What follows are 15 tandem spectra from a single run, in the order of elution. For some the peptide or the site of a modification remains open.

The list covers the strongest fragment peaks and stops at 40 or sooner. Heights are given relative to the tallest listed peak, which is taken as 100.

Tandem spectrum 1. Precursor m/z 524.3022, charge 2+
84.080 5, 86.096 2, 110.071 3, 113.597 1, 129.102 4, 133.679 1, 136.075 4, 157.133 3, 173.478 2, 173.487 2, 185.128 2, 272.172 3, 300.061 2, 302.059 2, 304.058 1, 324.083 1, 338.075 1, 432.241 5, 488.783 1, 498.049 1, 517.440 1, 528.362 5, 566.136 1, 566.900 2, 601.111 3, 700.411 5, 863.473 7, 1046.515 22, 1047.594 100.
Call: ALYGDKKPR
Posterior probability: 0.95
What each peak is: 1047.594 is parent; 863.473 is y7; 432.241 is y7(2+); 700.411 is y6; 528.362 is y4; 84.080 is imm(K-NH3); 136.075 is imm(Y); 157.133 is a2; 272.172 is y2; 86.096 is imm(L/I); 185.128 is b2; 488.783 is y8(2+)

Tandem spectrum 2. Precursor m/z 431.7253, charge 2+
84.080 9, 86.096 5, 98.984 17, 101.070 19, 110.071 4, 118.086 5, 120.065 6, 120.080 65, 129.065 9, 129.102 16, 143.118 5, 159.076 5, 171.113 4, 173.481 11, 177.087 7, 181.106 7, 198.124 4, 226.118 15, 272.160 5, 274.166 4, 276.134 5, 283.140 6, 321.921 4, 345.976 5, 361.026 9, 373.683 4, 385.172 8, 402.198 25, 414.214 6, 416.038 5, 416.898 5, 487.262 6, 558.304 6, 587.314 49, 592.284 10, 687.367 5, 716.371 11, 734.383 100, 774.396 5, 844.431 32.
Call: GAFGKPQGT
Posterior probability: 0.95
What each peak is: 734.383 is y7; 120.080 is imm(F); 587.314 is y6; 402.198 is y4; 101.070 is a2; 226.118 is internal PQ; 716.371 is y7-H2O; 129.065 is b2; 84.080 is imm(K-NH3); 385.172 is y4-NH3; 177.087 is y2; 120.065 is y1; 558.304 is b6; 283.140 is internal PQG; 276.134 is b3; 159.076 is y2-H2O; 198.124 is internal PQ-CO

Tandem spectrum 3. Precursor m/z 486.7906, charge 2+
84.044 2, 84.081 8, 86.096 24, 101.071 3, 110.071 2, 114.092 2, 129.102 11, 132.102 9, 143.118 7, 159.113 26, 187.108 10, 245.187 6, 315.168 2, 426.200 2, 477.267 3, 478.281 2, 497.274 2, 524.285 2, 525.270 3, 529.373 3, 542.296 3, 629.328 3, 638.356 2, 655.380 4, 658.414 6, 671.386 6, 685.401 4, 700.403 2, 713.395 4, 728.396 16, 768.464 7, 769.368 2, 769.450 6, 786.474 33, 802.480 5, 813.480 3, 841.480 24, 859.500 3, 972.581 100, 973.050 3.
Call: SVQEKGVLL
Posterior probability: 0.98
What each peak is: 972.581 is parent; 786.474 is y7; 159.113 is a2; 841.480 is b8; 86.096 is imm(L/I); 728.396 is b7; 187.108 is b2; 132.102 is y1; 84.081 is imm(K-NH3); 768.464 is y7-H2O; 658.414 is y6; 245.187 is y2; 769.450 is y7-NH3; 629.328 is b6; 101.071 is imm(Q); 813.480 is a8; 529.373 is y5; 315.168 is b3; 426.200 is b4-H2O; 84.044 is imm(E-H2O); 478.281 is parent-NH3(2+); 700.403 is a7; 114.092 is y1-H2O

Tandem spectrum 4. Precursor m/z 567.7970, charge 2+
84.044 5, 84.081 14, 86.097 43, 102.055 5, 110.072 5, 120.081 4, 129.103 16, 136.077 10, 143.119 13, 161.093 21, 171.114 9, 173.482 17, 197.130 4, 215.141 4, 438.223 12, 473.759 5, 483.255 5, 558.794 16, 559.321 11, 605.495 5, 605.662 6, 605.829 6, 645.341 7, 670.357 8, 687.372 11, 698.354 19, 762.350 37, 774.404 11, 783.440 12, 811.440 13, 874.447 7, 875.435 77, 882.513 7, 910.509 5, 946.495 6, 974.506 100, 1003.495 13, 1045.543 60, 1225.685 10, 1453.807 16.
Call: unknown

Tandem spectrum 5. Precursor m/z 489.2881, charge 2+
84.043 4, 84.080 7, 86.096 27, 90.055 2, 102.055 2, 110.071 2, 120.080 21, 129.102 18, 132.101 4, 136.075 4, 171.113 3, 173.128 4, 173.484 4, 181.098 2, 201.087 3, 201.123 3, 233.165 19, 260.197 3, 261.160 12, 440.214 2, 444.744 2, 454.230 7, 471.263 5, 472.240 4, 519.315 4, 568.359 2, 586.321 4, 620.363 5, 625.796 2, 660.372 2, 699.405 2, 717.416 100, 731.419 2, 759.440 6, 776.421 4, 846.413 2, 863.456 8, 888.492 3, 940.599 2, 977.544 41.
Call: FLPTTGTKL
Posterior probability: 0.95
What each peak is: 717.416 is y7; 86.096 is imm(L/I); 120.080 is imm(F); 233.165 is a2; 261.160 is b2; 84.080 is imm(K-NH3); 620.363 is y6; 132.101 is y1; 586.321 is internal PTTGTK; 519.315 is y5; 260.197 is y2; 201.123 is y4-NH3(2+); 699.405 is y7-H2O

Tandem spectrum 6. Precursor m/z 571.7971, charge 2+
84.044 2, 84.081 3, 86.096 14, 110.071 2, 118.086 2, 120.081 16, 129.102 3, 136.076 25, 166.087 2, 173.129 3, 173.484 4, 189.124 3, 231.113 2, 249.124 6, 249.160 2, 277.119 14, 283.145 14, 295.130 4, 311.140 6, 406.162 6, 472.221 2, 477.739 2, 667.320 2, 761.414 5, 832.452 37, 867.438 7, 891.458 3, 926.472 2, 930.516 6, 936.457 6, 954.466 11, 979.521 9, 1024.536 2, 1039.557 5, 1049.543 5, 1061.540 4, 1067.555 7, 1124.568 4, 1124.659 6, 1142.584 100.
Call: YFAERVTSLG
Posterior probability: 0.99
What each peak is: 1142.584 is parent; 832.452 is y8; 136.076 is imm(Y); 120.081 is imm(F); 283.145 is a2; 86.096 is imm(L/I); 954.466 is b8; 979.521 is y9; 1067.555 is b9; 867.438 is b7; 936.457 is b8-H2O; 311.140 is b2; 1039.557 is a9; 1049.543 is b9-H2O; 761.414 is y7; 189.124 is y2; 926.472 is a8; 84.044 is imm(E-H2O); 667.320 is b5; 477.739 is b8(2+)

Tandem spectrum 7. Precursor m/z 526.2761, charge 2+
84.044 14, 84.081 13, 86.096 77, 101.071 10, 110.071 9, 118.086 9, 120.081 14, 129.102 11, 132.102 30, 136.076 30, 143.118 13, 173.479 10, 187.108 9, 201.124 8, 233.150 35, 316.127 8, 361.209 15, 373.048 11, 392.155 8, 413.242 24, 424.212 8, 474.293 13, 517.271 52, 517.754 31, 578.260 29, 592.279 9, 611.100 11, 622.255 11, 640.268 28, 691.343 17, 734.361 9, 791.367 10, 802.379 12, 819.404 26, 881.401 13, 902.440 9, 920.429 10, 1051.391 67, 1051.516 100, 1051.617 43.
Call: VSNNYIQTL
Posterior probability: 0.90
What each peak is: 86.096 is imm(L/I); 517.271 is parent-H2O(2+); 233.150 is y2; 132.102 is y1; 136.076 is imm(Y); 578.260 is b5; 819.404 is b7; 691.343 is b6; 361.209 is y3; 84.044 is imm(Q-NH3); 474.293 is y4; 802.379 is b7-NH3; 101.071 is imm(Q); 902.440 is b8-H2O; 187.108 is b2; 316.127 is internal SNN; 392.155 is internal NNY

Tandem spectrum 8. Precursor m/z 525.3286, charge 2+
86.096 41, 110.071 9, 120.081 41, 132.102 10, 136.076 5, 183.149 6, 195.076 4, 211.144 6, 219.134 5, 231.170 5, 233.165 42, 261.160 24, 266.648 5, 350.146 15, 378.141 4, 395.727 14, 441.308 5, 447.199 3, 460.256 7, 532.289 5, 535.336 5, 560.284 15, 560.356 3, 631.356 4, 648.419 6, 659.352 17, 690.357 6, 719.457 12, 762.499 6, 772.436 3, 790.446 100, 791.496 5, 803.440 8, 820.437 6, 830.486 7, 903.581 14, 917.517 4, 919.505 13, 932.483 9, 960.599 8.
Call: RLPPALAALGA
Posterior probability: 0.80
What each peak is: 86.096 is imm(L/I); 903.581 is b9; 719.457 is b7; 960.599 is b10; 648.419 is b6; 535.336 is b5

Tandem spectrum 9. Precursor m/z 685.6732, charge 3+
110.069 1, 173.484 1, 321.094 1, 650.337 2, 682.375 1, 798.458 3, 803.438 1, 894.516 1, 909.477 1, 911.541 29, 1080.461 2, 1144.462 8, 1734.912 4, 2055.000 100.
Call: (ac)-MM(ox)EELHSLDPRRQELL
Posterior probability: 0.60
Runners-up: (ac)-M(ox)MEELHSLDPRRQELL, 0.30
What each peak is for the first candidate: 2055.000 is parent; 911.541 is y7; 1144.462 is b9; 1734.912 is y14; 1080.461 is b9-CH4SO; 682.375 is y11(2+); 894.516 is y7-NH3; 321.094 is b2; 803.438 is y13(2+)

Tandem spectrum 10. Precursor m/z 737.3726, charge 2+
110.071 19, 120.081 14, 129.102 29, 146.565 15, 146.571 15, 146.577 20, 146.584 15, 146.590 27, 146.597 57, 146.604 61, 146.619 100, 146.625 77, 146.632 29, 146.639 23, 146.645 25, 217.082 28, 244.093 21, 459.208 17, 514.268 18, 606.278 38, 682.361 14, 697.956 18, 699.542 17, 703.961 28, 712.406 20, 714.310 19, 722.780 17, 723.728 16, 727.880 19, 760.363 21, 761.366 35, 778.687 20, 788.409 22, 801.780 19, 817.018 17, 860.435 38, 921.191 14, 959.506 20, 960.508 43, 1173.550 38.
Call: no peptide assigned

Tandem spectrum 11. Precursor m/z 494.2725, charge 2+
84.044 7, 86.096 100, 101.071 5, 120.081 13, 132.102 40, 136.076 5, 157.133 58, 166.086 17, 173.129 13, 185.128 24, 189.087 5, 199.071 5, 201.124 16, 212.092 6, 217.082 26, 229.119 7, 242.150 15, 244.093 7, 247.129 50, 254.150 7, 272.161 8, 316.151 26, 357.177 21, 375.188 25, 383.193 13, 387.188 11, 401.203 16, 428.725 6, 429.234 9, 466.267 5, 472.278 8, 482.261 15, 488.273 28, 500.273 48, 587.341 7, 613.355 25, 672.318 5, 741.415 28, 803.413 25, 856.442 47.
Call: AISEVLQDL
Posterior probability: 0.98
What each peak is: 86.096 is imm(L/I); 157.133 is a2; 247.129 is y2; 500.273 is b5; 856.442 is b8; 132.102 is y1; 488.273 is y4; 741.415 is b7; 217.082 is internal SE; 316.151 is internal SEV; 375.188 is y3; 803.413 is y7; 613.355 is b6; 185.128 is b2; 357.177 is y3-H2O; 201.124 is internal IS; 401.203 is b4; 482.261 is b5-H2O; 242.150 is internal LQ; 173.129 is internal IS-CO; 383.193 is b4-H2O; 429.234 is internal ISEV; 472.278 is a5; 272.161 is b3; 244.093 is internal QD; 84.044 is imm(E-H2O); 587.341 is y5; 229.119 is y2-H2O; 254.150 is b3-H2O; 199.071 is internal SE-H2O; 101.071 is imm(Q); 189.087 is internal SE-CO

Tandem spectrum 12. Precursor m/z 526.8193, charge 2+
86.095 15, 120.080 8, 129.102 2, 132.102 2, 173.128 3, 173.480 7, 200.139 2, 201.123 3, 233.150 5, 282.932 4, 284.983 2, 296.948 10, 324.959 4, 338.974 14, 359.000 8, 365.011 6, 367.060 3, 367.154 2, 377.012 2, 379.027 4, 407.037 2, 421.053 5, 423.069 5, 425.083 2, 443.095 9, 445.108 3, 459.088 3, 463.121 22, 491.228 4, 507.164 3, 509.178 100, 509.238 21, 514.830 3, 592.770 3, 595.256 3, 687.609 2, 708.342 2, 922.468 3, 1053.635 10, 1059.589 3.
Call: unassigned

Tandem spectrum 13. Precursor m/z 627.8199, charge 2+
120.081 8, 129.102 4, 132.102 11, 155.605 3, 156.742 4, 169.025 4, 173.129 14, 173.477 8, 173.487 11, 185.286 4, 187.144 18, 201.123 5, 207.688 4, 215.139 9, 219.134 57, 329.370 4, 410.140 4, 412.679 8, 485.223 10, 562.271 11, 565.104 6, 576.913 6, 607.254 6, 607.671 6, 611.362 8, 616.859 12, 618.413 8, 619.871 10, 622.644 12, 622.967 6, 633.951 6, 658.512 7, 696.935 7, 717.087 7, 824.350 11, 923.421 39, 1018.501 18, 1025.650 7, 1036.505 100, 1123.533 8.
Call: TLAEDFM(ox)VISI
Posterior probability: 0.90
What each peak is: 1036.505 is b9; 219.134 is y2; 923.421 is b8; 187.144 is a2; 1018.501 is b9-H2O; 824.350 is b7; 132.102 is y1; 215.139 is b2; 1123.533 is b10; 120.081 is imm(F); 201.123 is y2-H2O; 410.140 is internal DFM(ox)

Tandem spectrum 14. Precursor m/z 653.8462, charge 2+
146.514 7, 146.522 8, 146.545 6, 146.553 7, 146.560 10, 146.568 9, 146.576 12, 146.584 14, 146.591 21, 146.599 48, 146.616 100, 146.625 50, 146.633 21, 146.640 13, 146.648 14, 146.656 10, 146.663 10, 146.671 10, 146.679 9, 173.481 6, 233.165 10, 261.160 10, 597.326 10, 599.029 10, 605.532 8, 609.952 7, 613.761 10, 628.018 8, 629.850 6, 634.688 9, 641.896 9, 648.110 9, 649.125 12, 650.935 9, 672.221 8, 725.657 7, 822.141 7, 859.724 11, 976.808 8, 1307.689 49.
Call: unidentified

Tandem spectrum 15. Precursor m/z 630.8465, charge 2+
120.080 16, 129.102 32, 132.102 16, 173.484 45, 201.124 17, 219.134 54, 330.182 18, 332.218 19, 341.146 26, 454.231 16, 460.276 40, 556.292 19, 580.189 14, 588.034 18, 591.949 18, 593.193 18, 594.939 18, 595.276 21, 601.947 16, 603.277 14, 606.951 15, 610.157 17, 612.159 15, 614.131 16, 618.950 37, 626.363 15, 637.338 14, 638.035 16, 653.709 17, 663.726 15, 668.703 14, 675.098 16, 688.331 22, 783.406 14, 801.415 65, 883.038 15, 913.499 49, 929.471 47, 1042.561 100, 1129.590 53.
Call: FSLPENIQLSL
Posterior probability: 0.98
What each peak is: 1042.561 is b9; 801.415 is b7; 219.134 is y2; 1129.590 is b10; 913.499 is y8; 929.471 is b8; 460.276 is y4; 341.146 is internal PEN; 688.331 is b6; 332.218 is y3; 330.182 is b3-H2O; 201.124 is y2-H2O; 454.231 is internal LPEN; 132.102 is y1; 120.080 is imm(F); 783.406 is b7-H2O

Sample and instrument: The sample under study is from Homo sapiens. Experimental condition: run type: fraction series; strain: SK-N-MC expressing HLA-A*02:01; material: cells; health: Ewing sarcoma; treatment: untreated; extract: HLA class I peptides (bb7.2 immunoprecipitation); fraction: 9. The experiment did not involve protease digestion of the sample. Run on Orbitrap Fusion.